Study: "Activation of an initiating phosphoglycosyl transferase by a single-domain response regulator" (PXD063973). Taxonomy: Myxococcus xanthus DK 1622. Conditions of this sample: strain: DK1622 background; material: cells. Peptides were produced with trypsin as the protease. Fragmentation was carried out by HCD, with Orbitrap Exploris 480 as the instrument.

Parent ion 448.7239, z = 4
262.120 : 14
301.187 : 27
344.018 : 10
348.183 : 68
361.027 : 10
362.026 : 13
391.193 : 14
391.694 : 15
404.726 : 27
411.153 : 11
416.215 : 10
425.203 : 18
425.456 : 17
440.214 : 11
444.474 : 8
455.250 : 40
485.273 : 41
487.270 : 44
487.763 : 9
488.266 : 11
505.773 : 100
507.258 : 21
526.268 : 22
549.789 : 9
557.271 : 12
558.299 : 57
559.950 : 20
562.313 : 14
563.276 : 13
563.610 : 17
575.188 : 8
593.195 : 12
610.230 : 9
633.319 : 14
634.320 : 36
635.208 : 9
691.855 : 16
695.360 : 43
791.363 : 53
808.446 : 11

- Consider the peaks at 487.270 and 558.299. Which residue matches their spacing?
  Taking the difference yields 71.029, in agreement with alanine (A), residue mass 71.037.

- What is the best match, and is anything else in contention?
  {"NTGHDGSLTTLHANTPR": 0.99}

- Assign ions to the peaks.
  348.183 = y6^2, 404.726 = y7^2, 444.474 = p-NH3^4, 455.250 = y8^2, 487.270 = y4, 505.773 = y9^2, 507.258 = y14^3, 526.268 = y15^3, 558.299 = y5, 559.950 = y16^3, 562.313 = y10^2, 691.855 = y13^2, 695.360 = y6, 808.446 = y7